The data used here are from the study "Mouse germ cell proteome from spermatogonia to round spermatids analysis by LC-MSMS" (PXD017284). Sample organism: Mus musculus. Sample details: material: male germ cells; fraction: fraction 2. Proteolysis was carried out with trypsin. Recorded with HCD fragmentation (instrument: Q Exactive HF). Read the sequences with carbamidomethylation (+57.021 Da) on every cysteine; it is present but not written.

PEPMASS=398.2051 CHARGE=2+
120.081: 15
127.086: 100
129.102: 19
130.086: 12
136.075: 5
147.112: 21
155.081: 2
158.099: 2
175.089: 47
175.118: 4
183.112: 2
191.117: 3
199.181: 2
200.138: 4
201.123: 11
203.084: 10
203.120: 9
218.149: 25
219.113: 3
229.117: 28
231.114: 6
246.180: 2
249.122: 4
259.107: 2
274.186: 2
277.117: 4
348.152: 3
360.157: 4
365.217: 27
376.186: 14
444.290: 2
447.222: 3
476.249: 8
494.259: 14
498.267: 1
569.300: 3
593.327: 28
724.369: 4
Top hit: AMVEFAK [99%]
Modifications: none
Elemental formula: C36H58N8O10S
Precursor mass error: -5.0 ppm
Intensity explained: 72%
Cleavages seen: 6 of 6
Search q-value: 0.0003
From protein: E3 SUMO-protein ligase NSE2 (Nsmce2, Q91VT1)
Protein positions: 64-70
Matched peaks:
| m/z | ion |
|---|---|
| 175.089 | a2 |
| 229.117 | int VE |
| 593.327 | y5 |
| 365.217 | y3 |
| 218.149 | y2 |
| 147.112 | y1 |
| 129.102 | y1-H2O |
| 120.081 | imm. F |
| 494.259 | y4 |
| 376.186 | int VEF |
| 130.086 | y1-NH3 |
| 201.123 | y2-NH3 |
| 203.084 | b2 |
| 203.120 | int MV-CO |
| 476.249 | y4-H2O |
| 231.114 | int MV |
| 724.369 | y6 |
| 200.138 | y2-H2O |
| 249.122 | int EF-CO |
| 277.117 | int EF |
| 360.157 | int MVE |
| 191.117 | int FA-CO |
| 348.152 | int EFA |
| 219.113 | int FA |
| 447.222 | int VEFA |
| 259.107 | int EF-H2O |